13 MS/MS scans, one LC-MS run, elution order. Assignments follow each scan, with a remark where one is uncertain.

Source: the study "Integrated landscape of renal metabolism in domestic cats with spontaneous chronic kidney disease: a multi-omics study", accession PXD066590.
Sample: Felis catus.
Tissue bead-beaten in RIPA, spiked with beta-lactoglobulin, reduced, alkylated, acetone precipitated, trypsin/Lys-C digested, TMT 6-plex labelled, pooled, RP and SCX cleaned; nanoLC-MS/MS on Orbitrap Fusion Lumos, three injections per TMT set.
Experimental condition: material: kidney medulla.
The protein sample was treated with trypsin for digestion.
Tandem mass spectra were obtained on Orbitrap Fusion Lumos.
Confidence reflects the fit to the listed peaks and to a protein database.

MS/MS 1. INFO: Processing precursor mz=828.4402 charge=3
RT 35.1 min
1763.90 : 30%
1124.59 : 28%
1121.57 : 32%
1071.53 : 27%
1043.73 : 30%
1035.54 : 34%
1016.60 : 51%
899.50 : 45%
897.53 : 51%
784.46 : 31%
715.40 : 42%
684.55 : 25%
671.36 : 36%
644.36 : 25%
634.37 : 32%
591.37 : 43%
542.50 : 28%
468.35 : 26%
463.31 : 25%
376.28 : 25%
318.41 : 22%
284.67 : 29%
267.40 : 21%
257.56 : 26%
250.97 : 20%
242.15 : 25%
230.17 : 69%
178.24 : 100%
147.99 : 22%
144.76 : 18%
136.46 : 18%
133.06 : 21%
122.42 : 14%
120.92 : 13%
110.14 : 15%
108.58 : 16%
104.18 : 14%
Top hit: [+229.1629]-AASGGAALASPGPGSGSGPPAGSGGK[+229.1629] at M+2 [60%]
Assigned peaks: y1 = 376.28, y5 = 634.37, y14++ = 671.36, b6 = 644.36, b7 = 715.40, b9 = 899.50, y7-H2O = 784.46, intact tag = 230.17

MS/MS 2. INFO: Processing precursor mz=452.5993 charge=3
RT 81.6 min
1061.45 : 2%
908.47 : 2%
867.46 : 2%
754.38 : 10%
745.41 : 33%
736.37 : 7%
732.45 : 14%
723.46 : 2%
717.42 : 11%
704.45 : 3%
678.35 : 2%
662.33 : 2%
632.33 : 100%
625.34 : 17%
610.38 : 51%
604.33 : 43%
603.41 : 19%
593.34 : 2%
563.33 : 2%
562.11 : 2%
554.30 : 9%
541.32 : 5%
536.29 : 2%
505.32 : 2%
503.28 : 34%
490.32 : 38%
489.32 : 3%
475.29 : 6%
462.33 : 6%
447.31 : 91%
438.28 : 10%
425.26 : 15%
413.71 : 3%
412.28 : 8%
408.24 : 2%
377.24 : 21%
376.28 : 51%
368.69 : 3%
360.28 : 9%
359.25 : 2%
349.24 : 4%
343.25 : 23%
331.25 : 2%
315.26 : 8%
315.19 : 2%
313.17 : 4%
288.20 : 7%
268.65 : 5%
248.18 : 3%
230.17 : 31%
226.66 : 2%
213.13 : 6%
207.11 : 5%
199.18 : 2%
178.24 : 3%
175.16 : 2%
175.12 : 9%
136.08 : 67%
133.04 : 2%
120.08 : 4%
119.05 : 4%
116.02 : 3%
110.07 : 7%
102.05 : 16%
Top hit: [+229.1629]-IC[+57.0215]ELYAK[+229.1629] at M+1 [50%]; alternatively [+229.1629]-LC[+57.0215]ELYAK[+229.1629] at M+1 [50%]
Assigned peaks for the leading candidate: y1 = 376.28, y2 = 447.31, y3 = 610.38, y4 = 723.46, b1 = 343.25, b2 = 503.28, b3 = 632.33, b4 = 745.41, b5 = 908.47, y1-NH3 = 359.25, a1 = 315.26, a2 = 475.29, a3 = 604.33, a4 = 717.42, immonium E = 102.05, immonium C(cam) = 133.04, immonium Y = 136.08, intact tag = 230.17

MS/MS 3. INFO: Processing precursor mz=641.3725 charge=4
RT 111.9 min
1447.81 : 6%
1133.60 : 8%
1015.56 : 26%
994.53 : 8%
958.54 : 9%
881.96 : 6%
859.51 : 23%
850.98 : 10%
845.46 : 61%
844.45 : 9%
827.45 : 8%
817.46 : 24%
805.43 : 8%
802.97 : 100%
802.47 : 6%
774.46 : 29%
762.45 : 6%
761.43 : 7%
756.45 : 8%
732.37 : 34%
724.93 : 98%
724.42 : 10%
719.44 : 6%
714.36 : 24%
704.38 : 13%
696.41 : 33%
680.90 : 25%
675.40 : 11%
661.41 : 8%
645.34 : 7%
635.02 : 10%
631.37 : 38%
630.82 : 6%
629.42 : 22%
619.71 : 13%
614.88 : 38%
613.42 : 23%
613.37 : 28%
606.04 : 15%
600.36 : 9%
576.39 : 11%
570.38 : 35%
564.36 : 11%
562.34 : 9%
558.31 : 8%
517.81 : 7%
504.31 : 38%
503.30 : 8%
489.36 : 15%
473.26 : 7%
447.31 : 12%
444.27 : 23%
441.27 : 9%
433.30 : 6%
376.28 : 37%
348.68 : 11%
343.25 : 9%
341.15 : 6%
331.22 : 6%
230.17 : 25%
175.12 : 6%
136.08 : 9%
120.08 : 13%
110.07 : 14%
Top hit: [+229.1629]-K[+229.1629]QGFDLNVPGGEVDASLK[+229.1629] at M+1 [90%]
PTMs: a TMT 6/10/11-plex tag on the N-terminus, a TMT 6/10/11-plex tag on K1 and a TMT 6/10/11-plex tag on K18
Matched intensity: 18%
Bond coverage: 8 of 17
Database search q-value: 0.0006
Assigned peaks: y1 = 376.28, y2 = 489.36, y3 = 576.39, y5 = 762.45, b5++ = 517.81, b7++ = 631.37, b8++ = 680.90, b12++ = 850.98, y4-H2O = 629.42, immonium F = 120.08, intact tag = 230.17

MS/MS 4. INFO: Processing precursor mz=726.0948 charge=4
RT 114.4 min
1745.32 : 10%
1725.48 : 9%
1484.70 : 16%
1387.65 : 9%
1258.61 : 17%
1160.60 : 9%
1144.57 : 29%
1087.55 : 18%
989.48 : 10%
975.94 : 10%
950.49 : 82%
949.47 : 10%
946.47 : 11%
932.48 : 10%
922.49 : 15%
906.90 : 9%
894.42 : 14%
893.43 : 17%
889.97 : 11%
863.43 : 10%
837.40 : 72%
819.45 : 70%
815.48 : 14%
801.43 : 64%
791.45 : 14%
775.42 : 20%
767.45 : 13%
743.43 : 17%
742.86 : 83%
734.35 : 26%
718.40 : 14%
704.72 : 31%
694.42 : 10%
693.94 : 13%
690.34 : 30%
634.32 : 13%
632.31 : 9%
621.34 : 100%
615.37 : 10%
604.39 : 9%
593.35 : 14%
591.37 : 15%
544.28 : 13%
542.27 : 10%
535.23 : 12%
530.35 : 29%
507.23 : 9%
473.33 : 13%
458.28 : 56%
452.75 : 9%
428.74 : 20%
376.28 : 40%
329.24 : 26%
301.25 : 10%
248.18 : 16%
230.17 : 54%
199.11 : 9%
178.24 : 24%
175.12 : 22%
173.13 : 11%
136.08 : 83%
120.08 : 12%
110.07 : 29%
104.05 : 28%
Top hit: [+229.1629]-VEYPTMYSTDPENGHLFNC[+57.0215]IQR at M+1 [99%]
PTMs: a TMT 6/10/11-plex tag on the N-terminus and carbamidomethylation on C19
Matched intensity: 70%
Bond coverage: 16 of 21
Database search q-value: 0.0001
Assigned peaks: y1 = 175.12, y5 = 690.34, y6 = 837.40, y8 = 1087.55, y8++ = 544.28, y9 = 1144.57, y10 = 1258.61, y11 = 1387.65, y12 = 1484.70, y12++ = 742.86, y15++ = 894.42, b1 = 329.24, b2 = 458.28, b3 = 621.34, b4 = 718.40, b5 = 819.45, b6 = 950.49, b15++ = 975.94, y12-NH3++ = 734.35, b5-H2O = 801.43, b6-H2O = 932.48, a1 = 301.25, a3 = 593.35, a5 = 791.45, a6 = 922.49, int(PT) = 199.11, int(PENGH) = 535.23, immonium M = 104.05, immonium H = 110.07, immonium F = 120.08, immonium Y = 136.08, intact tag = 230.17

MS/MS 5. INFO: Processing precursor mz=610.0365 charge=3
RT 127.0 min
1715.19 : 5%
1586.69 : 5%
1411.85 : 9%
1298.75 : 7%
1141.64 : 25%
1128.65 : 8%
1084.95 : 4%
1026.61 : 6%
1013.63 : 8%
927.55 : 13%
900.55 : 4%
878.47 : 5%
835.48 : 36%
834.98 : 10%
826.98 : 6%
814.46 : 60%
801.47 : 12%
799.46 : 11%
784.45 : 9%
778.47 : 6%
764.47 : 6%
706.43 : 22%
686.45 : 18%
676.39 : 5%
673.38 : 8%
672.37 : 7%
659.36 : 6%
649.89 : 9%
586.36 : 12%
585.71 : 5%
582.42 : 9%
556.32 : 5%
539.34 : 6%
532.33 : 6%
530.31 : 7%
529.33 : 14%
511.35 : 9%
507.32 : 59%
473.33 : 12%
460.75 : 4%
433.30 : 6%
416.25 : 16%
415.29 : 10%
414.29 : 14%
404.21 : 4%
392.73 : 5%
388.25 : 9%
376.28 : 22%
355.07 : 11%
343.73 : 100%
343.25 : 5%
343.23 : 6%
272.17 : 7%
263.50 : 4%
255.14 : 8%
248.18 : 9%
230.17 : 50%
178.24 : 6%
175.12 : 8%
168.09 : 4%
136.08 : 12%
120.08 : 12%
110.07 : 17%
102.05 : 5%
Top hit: [+229.1629]-WIGLDLVN[+0.9840]GK[+229.1629]PR at M+1 [90%]
PTMs: a TMT 6/10/11-plex tag on the N-terminus, deamidation on N8 and a TMT 6/10/11-plex tag on K10
Matched intensity: 64%
Bond coverage: 10 of 11
Assigned peaks: y1 = 175.12, y2 = 272.17, y4 = 686.45, y4++ = 343.73, y5 = 801.47, y6 = 900.55, y7 = 1013.63, y7++ = 507.32, y8 = 1128.65, y10 = 1298.75, y10++ = 649.89, y11 = 1411.85, y11++ = 706.43, b1 = 416.25, b2 = 529.33, b3 = 586.36, b5 = 814.46, b6 = 927.55, b7 = 1026.61, b8 = 1141.64, b10++ = 778.47, b11++ = 826.98, y2-NH3 = 255.14, y5-NH3 = 784.45, y5-NH3++ = 392.73, y8-NH3++ = 556.32, a1 = 388.25, int(GK[+229.1629]) = 415.29, int(N[+0.9840]GK[+229.1629]) = 530.31, intact tag = 230.17

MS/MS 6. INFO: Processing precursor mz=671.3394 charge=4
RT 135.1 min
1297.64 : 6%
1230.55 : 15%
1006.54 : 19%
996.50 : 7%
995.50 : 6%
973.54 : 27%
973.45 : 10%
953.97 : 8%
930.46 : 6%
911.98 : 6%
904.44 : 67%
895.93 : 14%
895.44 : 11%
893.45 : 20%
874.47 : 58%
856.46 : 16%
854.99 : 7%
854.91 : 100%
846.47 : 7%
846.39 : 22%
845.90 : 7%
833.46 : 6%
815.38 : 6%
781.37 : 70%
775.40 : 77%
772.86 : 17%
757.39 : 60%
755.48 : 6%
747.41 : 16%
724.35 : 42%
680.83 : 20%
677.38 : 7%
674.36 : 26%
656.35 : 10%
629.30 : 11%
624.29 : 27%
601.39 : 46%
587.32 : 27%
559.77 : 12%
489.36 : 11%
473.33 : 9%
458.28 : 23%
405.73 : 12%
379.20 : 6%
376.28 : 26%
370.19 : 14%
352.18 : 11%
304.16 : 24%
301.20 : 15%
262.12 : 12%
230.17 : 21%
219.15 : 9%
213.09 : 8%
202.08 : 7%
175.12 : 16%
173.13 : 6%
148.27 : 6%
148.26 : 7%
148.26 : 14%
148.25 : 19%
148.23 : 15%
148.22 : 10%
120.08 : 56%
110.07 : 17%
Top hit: [+229.1629]-LDESTVVFNSLEQGTWGREER at M+1 [99%]
PTMs: a TMT 6/10/11-plex tag on the N-terminus
Matched intensity: 73%
Bond coverage: 13 of 20
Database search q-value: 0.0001
Assigned peaks: y1 = 175.12, y2 = 304.16, y9++ = 559.77, y10++ = 624.29, y11++ = 680.83, y12++ = 724.35, y13++ = 781.37, y14++ = 854.91, y15++ = 904.44, y16++ = 953.97, b2 = 458.28, b3 = 587.32, b4 = 674.36, b5 = 775.40, b6 = 874.47, b7 = 973.54, y5-NH3 = 629.30, y6-NH3 = 815.38, y8-NH3 = 973.45, y10-NH3 = 1230.55, y13-NH3++ = 772.86, y14-H2O++ = 845.90, y14-NH3++ = 846.39, y15-H2O++ = 895.44, y15-NH3++ = 895.93, y17-H2O++ = 995.50, b4-H2O = 656.35, b5-H2O = 757.39, b6-H2O = 856.46, a5 = 747.41, a6 = 846.47, int(NS) = 202.08, int(FN) = 262.12, immonium F = 120.08, intact tag = 230.17

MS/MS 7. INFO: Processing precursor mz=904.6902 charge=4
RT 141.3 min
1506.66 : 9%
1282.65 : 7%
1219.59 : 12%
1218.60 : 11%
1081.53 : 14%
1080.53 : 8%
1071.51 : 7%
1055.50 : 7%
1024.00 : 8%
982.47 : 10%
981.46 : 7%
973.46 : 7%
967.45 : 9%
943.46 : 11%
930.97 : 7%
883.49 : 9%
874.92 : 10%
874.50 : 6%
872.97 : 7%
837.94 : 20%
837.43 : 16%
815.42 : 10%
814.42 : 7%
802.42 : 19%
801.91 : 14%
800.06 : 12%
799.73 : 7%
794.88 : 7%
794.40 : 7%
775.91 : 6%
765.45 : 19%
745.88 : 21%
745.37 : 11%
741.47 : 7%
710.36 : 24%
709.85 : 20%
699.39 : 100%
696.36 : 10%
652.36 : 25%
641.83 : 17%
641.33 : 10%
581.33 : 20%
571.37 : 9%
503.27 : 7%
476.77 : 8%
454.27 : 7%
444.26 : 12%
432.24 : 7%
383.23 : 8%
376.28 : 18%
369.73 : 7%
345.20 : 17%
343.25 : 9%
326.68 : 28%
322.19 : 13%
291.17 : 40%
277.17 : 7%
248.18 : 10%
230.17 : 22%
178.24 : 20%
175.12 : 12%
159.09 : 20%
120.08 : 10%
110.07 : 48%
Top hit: [+229.1629]-DVHALWSNEHALAWHLGDDFQEDPVAWAR at M+1 [98%]
PTMs: a TMT 6/10/11-plex tag on the N-terminus
Matched intensity: 70%
Bond coverage: 18 of 28
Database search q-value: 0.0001
Assigned peaks: y1 = 175.12, y3 = 432.24, y4 = 503.27, y6 = 699.39, y7 = 814.42, y8 = 943.46, y9 = 1071.51, y10 = 1218.60, b1 = 345.20, b2 = 444.26, b3 = 581.33, b3++ = 291.17, b4 = 652.36, b4++ = 326.68, b5 = 765.45, b5++ = 383.23, b9++ = 641.33, b10++ = 709.85, b11++ = 745.37, b12++ = 801.91, b13++ = 837.43, b19+++ = 799.73, int(HAL) = 322.19, immonium H = 110.07, immonium F = 120.08, immonium W = 159.09, intact tag = 230.17, b9++ M+1 = 641.83, b10++ M+1 = 710.36, b11++ M+1 = 745.88, b19+++ M+1 = 800.06, b12++ M+1 = 802.42, y7 M+1 = 815.42, b13++ M+1 = 837.94

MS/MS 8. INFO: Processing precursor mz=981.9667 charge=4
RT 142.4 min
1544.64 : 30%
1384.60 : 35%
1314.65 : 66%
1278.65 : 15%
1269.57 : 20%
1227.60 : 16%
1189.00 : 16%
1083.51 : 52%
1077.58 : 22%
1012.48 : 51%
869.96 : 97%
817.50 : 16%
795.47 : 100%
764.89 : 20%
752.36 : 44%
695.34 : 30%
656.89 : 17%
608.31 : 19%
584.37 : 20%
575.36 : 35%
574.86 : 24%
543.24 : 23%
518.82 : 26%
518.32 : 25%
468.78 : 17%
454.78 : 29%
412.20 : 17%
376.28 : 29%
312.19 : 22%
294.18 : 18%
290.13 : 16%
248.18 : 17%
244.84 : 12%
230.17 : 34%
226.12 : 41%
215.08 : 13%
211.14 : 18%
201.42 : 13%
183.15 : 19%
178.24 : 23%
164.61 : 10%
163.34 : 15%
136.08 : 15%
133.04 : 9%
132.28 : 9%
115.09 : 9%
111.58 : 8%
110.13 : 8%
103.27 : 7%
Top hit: [+229.1629]-FC[+57.0215]ASGPYAGEDC[+57.0215]PQWMVPITISTSEDPNHAK[+229.1629] at M+1 [99%]
PTMs: a TMT 6/10/11-plex tag on the N-terminus, carbamidomethylation on C2, carbamidomethylation on C12 and a TMT 6/10/11-plex tag on K31
Matched intensity: 67%
Bond coverage: 14 of 30
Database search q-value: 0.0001
Assigned peaks: y1 = 376.28, y3 = 584.37, y5 = 795.47, y10 = 1314.65, y12++ = 764.89, y14++ = 869.96, b3 = 608.31, b4 = 695.34, b5 = 752.36, b7 = 1012.48, b8 = 1083.51, b10 = 1269.57, b11 = 1384.60, b12 = 1544.64, int(PI-CO) = 183.15, int(PI) = 211.14, int(PQ) = 226.12, int(PIT-H2O) = 294.18, int(PIT) = 312.19, int(PQW) = 412.20, int(PQWM) = 543.24, immonium C(cam) = 133.04, immonium Y = 136.08, intact tag = 230.17

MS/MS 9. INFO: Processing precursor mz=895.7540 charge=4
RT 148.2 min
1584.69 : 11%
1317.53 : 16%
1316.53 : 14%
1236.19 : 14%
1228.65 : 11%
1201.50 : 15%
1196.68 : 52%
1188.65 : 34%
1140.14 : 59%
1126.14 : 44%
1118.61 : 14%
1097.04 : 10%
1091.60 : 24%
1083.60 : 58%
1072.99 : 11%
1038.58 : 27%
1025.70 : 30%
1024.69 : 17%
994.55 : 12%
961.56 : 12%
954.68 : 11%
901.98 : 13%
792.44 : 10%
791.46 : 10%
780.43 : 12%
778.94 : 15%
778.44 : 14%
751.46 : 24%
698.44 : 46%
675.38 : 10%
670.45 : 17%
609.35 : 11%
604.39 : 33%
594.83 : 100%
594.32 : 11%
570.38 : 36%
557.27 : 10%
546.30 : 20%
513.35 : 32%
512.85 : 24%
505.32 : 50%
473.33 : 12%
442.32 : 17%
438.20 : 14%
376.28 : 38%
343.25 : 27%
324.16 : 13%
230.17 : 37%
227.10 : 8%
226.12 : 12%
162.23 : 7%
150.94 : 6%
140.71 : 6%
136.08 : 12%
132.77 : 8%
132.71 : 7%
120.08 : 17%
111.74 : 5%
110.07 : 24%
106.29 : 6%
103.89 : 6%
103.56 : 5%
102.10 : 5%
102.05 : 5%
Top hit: [+229.1629]-LVQQPQN[+0.9840]ASTFINRPALGILPPENFVEK[+229.1629] [85%]; alternatively [+229.1629]-LVQQPQ[+0.9840]NASTFINRPALGILPPENFVEK[+229.1629] [15%]
PTMs: a TMT 6/10/11-plex tag on the N-terminus, deamidation on N7 and a TMT 6/10/11-plex tag on K28
Matched intensity: 61%
Bond coverage: 15 of 27
Assigned peaks for the leading candidate: y1 = 376.28, y2 = 505.32, y3 = 604.39, y4 = 751.46, y6 = 994.55, y7 = 1091.60, y7++ = 546.30, y8 = 1188.65, y8++ = 594.83, y20++ = 1236.19, b1 = 343.25, b2 = 442.32, b3 = 570.38, b4 = 698.44, b7 = 1038.58, b18++ = 1083.60, b19++ = 1140.14, b20++ = 1196.68, a4 = 670.45, int(QP) = 226.12, int(PE) = 227.10, int(PPE) = 324.16, int(PPEN) = 438.20, immonium E = 102.05, immonium F = 120.08, intact tag = 230.17

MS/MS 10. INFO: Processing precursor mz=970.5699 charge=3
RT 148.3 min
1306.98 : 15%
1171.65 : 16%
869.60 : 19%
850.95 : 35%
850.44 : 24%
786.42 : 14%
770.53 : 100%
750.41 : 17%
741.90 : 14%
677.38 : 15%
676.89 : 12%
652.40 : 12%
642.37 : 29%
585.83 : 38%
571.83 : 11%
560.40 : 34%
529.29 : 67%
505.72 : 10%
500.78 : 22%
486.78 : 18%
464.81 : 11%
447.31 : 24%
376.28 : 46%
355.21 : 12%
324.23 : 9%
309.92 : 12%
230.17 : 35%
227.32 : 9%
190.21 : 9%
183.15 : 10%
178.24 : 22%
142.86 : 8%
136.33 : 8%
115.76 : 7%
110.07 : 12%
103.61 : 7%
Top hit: [+229.1629]-ATHLGAGYGLLSEAELQVVPIIAK[+229.1629] at M+1 [99%]
PTMs: a TMT 6/10/11-plex tag on the N-terminus and a TMT 6/10/11-plex tag on K24
Matched intensity: 70%
Bond coverage: 13 of 23
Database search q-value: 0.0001
Assigned peaks: y1 = 376.28, y2 = 447.31, y3 = 560.40, y5 = 770.53, y6 = 869.60, b4 = 652.40, b5++ = 355.21, b8++ = 500.78, b9++ = 529.29, b10++ = 585.83, b11++ = 642.37, b13++ = 750.41, b15++ = 850.44, int(PII) = 324.23, immonium H = 110.07, intact tag = 230.17, b15++ M+1 = 850.95

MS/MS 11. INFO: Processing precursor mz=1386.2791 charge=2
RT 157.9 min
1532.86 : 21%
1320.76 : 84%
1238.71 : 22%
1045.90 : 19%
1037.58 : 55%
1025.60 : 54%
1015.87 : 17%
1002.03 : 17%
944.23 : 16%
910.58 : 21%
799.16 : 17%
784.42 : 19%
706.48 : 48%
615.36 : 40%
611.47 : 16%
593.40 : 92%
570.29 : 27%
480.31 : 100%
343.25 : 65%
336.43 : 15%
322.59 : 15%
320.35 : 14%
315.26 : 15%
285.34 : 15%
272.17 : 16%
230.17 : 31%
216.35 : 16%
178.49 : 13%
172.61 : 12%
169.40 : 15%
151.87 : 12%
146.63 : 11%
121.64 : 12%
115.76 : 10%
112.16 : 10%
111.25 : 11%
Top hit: [+229.1629]-LHLLGFDVNPN[+0.9840]GLLPPVEFPVPR at M+1 [90%]
PTMs: a TMT 6/10/11-plex tag on the N-terminus and deamidation on N11
Matched intensity: 69%
Bond coverage: 11 of 22
Assigned peaks: y2 = 272.17, y5 = 615.36, y9 = 1037.58, y12 = 1320.76, y14 = 1532.86, b1 = 343.25, b2 = 480.31, b3 = 593.40, b4 = 706.48, b6 = 910.58, b7 = 1025.60, b9 = 1238.71, a1 = 315.26, int(PPVEF) = 570.29, intact tag = 230.17

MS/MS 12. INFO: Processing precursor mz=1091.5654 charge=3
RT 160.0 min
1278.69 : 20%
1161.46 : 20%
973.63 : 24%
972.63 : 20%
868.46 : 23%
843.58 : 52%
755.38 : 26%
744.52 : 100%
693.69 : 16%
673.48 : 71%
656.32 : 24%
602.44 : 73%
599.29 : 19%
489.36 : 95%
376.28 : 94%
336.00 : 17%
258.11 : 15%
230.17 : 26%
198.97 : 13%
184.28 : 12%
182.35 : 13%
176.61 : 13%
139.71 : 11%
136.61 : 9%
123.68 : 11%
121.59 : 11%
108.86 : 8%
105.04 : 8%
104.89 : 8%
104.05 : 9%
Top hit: NVTFHGVLLDSLMDEGGNSWQEVAALLK[+229.1629] [90%]
PTMs: a TMT 6/10/11-plex tag on K28
Matched intensity: 80%
Bond coverage: 11 of 27
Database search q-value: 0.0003
Assigned peaks: y1 = 376.28, y2 = 489.36, y3 = 602.44, y4 = 673.48, y5 = 744.52, y6 = 843.58, y7 = 972.63, b5 = 599.29, b6 = 656.32, b7 = 755.38, b8 = 868.46, b12-H2O = 1278.69, int(QE) = 258.11, immonium M = 104.05, intact tag = 230.17, y7 M+1 = 973.63

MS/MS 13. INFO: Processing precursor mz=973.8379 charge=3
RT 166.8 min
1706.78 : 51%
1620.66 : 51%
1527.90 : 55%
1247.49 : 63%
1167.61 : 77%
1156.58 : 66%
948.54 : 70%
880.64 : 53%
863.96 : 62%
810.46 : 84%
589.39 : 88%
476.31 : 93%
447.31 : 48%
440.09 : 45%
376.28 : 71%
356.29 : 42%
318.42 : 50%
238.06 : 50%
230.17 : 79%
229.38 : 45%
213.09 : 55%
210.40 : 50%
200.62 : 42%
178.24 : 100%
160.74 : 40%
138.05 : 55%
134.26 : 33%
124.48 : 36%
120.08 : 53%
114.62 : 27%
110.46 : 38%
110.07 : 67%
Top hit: [+229.1629]-FVIPDFMSFTSHIDELFESAK[+229.1629] at M+1 [90%]
PTMs: a TMT 6/10/11-plex tag on the N-terminus and a TMT 6/10/11-plex tag on K21
Matched intensity: 40%
Bond coverage: 7 of 20
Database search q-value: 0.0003
Assigned peaks: y1 = 376.28, y2 = 447.31, y5 = 810.46, y8 = 1167.61, b2 = 476.31, b3 = 589.39, b6 = 948.54, immonium H = 110.07, immonium F = 120.08, intact tag = 230.17